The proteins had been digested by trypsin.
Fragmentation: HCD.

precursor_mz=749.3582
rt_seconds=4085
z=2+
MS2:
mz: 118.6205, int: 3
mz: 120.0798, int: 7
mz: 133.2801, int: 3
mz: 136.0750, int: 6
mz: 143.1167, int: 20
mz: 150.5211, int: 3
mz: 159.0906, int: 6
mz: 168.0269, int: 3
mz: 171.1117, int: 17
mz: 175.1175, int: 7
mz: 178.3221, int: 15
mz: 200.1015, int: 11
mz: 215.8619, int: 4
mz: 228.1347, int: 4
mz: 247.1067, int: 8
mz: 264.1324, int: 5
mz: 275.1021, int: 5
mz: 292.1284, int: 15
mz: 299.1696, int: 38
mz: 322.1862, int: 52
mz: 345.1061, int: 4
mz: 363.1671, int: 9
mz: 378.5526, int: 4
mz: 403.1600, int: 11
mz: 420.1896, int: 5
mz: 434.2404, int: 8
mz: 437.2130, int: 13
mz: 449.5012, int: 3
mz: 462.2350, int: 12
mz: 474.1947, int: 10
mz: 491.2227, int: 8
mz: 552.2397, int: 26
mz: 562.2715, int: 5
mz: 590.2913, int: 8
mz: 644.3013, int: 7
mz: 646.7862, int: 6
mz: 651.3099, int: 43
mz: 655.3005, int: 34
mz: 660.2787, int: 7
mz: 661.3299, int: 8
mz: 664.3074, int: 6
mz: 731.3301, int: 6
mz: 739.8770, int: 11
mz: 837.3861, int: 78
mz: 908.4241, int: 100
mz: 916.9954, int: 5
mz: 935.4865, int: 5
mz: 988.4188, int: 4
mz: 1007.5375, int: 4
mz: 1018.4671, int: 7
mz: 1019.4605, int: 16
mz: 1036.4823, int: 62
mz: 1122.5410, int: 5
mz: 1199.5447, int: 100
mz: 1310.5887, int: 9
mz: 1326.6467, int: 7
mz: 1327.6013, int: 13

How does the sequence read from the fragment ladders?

Precursor: m/z 749.3582; charge: 2+; neutral mass: 1496.702 Da.

Here is the y series, read from the C-terminus and starting from water plus a proton (19.018):
y1 175.1175: +156.0997 = R
y2 322.1862: +147.0687 = F
y3 437.2130: +115.0268 = D
y4 552.2397: +115.0267 = D
y5 651.3099: +99.0702 = V
y6 837.3861: +186.0762 = W
y7 908.4241: +71.0380 = A
y8 1036.4823: +128.0582 = Q
y9 1199.5447: +163.0624 = Y
y10 1327.6013: +128.0566 = Q
Difference between MH+ and the last y ion: 170.11 = perhaps A + V, or G + L/I (order unknown)

b series, N-terminal residue first, counted from a proton (1.007):
b2 171.1117: +170.1044 = perhaps A + V, or G + L/I (order unknown)
b3 299.1696: +128.0579 = Q
b4 462.2350: +163.0654 = Y
b5 590.2913: +128.0563 = Q
b6 661.3299: +71.0386 = A

From these steps alone: <gap 170.1044>QYQAWVDDFR.

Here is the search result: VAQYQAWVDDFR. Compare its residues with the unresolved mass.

Gap 170.1044 -> VA (170.106)
Total: 1496.705 Da calculated, 1496.702 Da from the precursor.

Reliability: confident
Explained peaks: 1199.5447 y9, 908.4241 y7, 837.3861 y6, 1036.4823 y8, 322.1862 y2, 651.3099 y5, 299.1696 b3, 655.3005 y10-H2O²⁺, 552.2397 y4, 143.1167 a2, 171.1117 b2, 1019.4605 y8-NH3, 292.1284 int(QY), 437.2130 y3, 1327.6013 y10, 462.2350 b4, 200.1015 int(AQ), 363.1671 int(AQY), 434.2404 a4, 491.2227 int(AQYQ), 661.3299 b6, 590.2913 b5, 644.3013 b6-NH3, 120.0798 imm. F, 175.1175 y1, 1018.4671 y8-H2O, 136.0750 imm. Y, 664.3074 y10²⁺, 159.0906 imm. W, 420.1896 y3-NH3, 264.1324 int(QY-CO)